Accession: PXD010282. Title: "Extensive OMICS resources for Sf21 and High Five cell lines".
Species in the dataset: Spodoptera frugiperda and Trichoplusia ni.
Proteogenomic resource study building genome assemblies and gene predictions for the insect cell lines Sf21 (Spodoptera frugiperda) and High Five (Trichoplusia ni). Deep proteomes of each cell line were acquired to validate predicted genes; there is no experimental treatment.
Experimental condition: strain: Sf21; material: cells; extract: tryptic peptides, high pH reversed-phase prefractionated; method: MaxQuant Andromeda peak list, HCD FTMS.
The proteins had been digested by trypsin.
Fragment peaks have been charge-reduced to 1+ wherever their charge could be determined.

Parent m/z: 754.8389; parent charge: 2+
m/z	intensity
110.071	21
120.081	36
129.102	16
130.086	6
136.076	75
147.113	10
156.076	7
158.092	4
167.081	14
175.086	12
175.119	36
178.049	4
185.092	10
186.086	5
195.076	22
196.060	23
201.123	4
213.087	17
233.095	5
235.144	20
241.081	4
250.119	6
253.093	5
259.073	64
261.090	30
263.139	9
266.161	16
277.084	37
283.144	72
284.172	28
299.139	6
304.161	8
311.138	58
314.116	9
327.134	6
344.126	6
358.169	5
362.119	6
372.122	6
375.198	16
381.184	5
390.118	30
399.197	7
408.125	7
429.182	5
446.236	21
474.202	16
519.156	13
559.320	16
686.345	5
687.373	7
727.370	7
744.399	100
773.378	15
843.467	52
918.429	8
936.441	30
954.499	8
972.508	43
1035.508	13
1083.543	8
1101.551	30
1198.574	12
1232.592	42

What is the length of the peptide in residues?
It contains 13 residues.

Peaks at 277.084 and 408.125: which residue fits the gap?
That is a gap of 131.041, so it matches methionine (M) (residue mass 131.040).

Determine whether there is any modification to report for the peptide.
Yes, list oxidation on M2.

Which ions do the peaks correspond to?
175.12 y1, 304.16 y2, 375.20 y3, 446.24 y4, 559.32 y5, 687.37 y6, 744.40 y7, 843.47 y8, 972.51 y9, 1101.55 y10, 1232.59 y11, 277.08 b2, 408.13 b3, 158.09 y1-NH3, 358.17 y3-NH3, 727.37 y7-NH3, 954.50 y9-H2O, 1083.54 y10-H2O, 213.09 b2-CH4SO, 259.07 b2-H2O, 344.13 b3-CH4SO, 390.12 b3-H2O, 519.16 b4-H2O, 186.09 int. GQ, 233.10 int. ME-CO, 261.09 int. ME

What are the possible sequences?
  EM[Oxidation]MEEVGQLAAER (99%)

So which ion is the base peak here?
Ion: y7. m/z: 744.399. Corresponds to the last 7 residues (GQLAAER), charge 1+.

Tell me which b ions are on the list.
b2 and b3.

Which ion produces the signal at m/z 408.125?
The signal at m/z 408.125 is annotated b3: the first 3 residues (EMM), charge 1+.

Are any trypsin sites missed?
None were missed.